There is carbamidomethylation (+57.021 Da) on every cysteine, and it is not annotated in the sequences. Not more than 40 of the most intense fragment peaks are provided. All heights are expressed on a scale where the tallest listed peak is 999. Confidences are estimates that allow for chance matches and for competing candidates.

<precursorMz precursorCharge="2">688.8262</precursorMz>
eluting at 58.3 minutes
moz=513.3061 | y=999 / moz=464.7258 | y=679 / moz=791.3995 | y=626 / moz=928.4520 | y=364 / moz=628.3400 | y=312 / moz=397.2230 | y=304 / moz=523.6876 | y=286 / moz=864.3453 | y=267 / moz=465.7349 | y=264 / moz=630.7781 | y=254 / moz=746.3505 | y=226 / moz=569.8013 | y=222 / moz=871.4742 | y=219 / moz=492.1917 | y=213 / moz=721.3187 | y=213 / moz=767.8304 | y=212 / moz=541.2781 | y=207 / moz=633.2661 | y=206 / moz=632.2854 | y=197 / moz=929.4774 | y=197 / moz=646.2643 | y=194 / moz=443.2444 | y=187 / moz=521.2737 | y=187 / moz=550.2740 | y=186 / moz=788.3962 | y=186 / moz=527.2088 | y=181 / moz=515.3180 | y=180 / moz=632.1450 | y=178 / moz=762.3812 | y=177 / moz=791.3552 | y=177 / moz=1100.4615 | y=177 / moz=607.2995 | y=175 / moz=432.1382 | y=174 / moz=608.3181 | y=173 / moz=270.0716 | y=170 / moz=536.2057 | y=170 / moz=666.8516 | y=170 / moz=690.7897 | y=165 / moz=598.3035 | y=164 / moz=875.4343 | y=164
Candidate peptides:
- YDGIHYDPLQR (prob. 99%)
Modified residues: none; Formula: C62H89N17O19; Theoretical neutral mass: 1375.6521 Da; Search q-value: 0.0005; Neutral mass: 1375.638 Da; Peptide ends: one end was not made by the enzyme
Fragment ions: 513.3061 (y4), 628.3400 (y5), 791.3995 (y6), 928.4520 (y7), 464.7258 (y7(2+)), 521.2737 (y8(2+)), 607.2995 (y10(2+)), 864.3453 (b7), 541.2781 (y9-NH3(2+)), 598.3035 (y10-H2O(2+))

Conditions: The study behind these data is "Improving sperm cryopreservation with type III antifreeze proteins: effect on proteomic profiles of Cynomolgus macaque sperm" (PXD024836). Sample details: organism: Macaca fascicularis; material: sperm. Proteins were cut into peptides with trypsin. Note that the instrument was timsTOF Pro.